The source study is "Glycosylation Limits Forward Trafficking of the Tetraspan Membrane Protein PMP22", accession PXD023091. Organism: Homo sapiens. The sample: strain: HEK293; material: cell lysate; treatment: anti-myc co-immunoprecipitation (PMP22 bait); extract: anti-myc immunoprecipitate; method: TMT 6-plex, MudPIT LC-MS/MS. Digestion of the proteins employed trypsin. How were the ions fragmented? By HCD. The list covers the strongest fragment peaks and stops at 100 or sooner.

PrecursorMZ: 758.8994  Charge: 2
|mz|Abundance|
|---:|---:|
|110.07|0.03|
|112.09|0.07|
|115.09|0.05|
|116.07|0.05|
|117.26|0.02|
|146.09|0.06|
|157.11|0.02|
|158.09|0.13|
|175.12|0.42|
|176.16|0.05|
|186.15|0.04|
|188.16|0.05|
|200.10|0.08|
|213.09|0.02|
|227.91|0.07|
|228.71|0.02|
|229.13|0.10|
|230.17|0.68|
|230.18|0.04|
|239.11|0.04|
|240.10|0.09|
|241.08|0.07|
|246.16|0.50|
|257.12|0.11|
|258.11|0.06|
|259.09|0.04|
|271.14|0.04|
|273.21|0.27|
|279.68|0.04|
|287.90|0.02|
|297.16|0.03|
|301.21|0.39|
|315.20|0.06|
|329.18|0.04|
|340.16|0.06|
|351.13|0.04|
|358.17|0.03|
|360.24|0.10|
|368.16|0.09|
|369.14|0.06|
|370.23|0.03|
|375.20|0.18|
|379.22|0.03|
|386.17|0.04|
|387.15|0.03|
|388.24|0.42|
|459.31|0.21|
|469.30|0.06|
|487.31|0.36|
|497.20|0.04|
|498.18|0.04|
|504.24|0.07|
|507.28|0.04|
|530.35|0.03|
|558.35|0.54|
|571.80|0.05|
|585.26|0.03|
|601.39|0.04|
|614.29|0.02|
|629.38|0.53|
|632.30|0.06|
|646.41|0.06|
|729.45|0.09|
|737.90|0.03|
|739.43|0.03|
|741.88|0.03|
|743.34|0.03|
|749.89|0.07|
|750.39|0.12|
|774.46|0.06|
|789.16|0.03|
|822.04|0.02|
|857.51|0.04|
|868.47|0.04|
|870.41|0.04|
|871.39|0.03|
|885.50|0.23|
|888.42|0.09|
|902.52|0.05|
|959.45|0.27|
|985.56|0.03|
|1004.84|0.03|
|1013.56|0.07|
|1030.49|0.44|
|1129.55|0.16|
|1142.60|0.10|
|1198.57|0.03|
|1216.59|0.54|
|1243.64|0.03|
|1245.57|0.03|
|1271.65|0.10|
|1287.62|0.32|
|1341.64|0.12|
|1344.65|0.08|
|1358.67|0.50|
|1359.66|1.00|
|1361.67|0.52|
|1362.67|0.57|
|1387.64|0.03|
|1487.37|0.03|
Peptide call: [+229.1629]-ASVAAQQQEEAR
Probability correct: 99%
Modified residues: a TMT 6/10/11-plex tag on the N-terminus
Elemental formula: C59[13C]4H106N19[15N]O23
Calculated monoisotopic mass: 1515.7844 Da
Error: -0.1 ppm
Matched intensity: 64%
Protein: E3 ubiquitin-protein ligase ZNF598 (ZNF598, Q86UK7)
Protein positions: 351-362
Organism: Homo sapiens
Neutral mass: 1515.784 Da
Peak identities: Imm-R-NH3 112.09, y1-H2O 157.11, y1-NH3 158.09, y1 175.12, int(AQ) 200.10, y2-NH3 229.13, intact tag 230.17, int(QE-H2O) 240.10, int(EE-H2O) 241.08, y2 246.16, int(QQ) 257.12, int(QE) 258.11, int(EE) 259.09, int(AAQ) 271.14, a1 273.21, b1 301.21, int(SVAA) 329.18, y3-NH3 358.17, a2 360.24, int(QQE-H2O) 368.16, int(QEE-H2O) 369.14, b2-H2O 370.23, y3 375.20, int(QQE) 386.17, int(QEE) 387.15, b2 388.24, a3 459.31, b3-H2O 469.30, b3 487.31, y4 504.24, a4 530.35, b4 558.35, a5 601.39, y5-H2O 614.29, b5 629.38, y5 632.30, b6-H2O 739.43, y6-NH3 743.34, prec-H2O^2 749.89, prec-NH3^2 750.39, a7 857.51, b7-NH3 868.47, y7-H2O 870.41, y7-NH3 871.39, b7 885.50, y7 888.42, y8 959.45, a8 985.56, b8 1013.56, y9 1030.49, y10 1129.55, b9 1142.60, y11 1216.59, b10 1271.65